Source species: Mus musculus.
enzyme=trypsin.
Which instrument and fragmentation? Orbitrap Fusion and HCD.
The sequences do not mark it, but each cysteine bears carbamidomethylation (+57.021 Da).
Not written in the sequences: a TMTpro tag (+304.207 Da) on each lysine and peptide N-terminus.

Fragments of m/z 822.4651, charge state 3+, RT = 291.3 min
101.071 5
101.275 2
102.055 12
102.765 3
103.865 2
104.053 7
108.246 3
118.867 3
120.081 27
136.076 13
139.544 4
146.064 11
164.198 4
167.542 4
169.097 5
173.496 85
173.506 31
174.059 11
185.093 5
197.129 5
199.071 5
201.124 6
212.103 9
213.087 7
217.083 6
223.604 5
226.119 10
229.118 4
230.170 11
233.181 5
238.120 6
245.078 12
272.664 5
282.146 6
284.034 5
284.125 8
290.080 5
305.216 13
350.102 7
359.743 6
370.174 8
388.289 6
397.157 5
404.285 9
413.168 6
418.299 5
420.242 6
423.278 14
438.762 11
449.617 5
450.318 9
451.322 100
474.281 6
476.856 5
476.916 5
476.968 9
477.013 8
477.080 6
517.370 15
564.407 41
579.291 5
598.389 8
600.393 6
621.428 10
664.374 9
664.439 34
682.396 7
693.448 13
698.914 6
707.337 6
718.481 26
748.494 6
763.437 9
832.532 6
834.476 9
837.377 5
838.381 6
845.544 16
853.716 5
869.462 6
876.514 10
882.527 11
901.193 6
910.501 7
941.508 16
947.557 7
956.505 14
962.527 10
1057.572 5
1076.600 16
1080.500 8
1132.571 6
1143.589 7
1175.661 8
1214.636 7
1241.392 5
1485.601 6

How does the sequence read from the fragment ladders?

The uncharged mass of the precursor at m/z 822.4651 (3+) is 2464.373 Da.

y ions: C-terminus first, starting mass water plus a proton (19.018):
y1 451.322: +432.304 = K(+304.21)
y2 564.407: +113.085 = L/I
y3 621.428: +57.021 = G
y4 718.481: +97.053 = P
y5 832.532: +114.051 = N
Difference between MH+ and the last y ion: 1632.85 = a stretch that the mass alone does not identify

In the b series, reading runs from the N-terminus and begins at a proton (1.007):
b1 404.285: +403.278 = V with the terminal +304.21
b2 517.370: +113.085 = L/I
b3 664.439: +147.069 = F
b5 876.514: +212.075 = a gap, perhaps D + P
b6 947.557: +71.043 = A
b7 1076.600: +129.043 = E
b8 1175.661: +99.061 = V

Given the precursor mass, the b ion at 1175.661 and the y ion at 832.532 break bonds that are 458.20 apart: a stretch that the mass alone does not identify

What the steps support is VLF[212.075 Da]AEV[458.20 Da]NPGLK; they leave the rest open. Each L may be isoleucine.

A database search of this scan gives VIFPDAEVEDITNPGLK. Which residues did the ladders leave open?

Gap 212.075 -> PD (212.080)
Gap 458.20 -> EDIT (458.201)
Peptide mass: 2464.371 Da (calculated).

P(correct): 99%
Explained peaks: 102.055 (imm. E), 120.081 (imm. F), 284.125 (internal-PDA), 305.216 (whole tag), 359.743 (y4++), 370.174 (internal-TNPG), 404.285 (b1+), 413.168 (internal-PDAE), 451.322 (y1+), 517.370 (b2+), 564.407 (y2+), 621.428 (y3+), 664.439 (b3+), 718.481 (y4+), 832.532 (y5+), 876.514 (b5+), 947.557 (b6+), 1076.600 (b7+), 1175.661 (b8+)
Likely also present: DLMVAQFSTPNLPPSLK, 3+, precursor 822.81. Ions: 748.494 (y4+), 763.437 (b4+), 834.476 (b5+), 845.544 (y5+)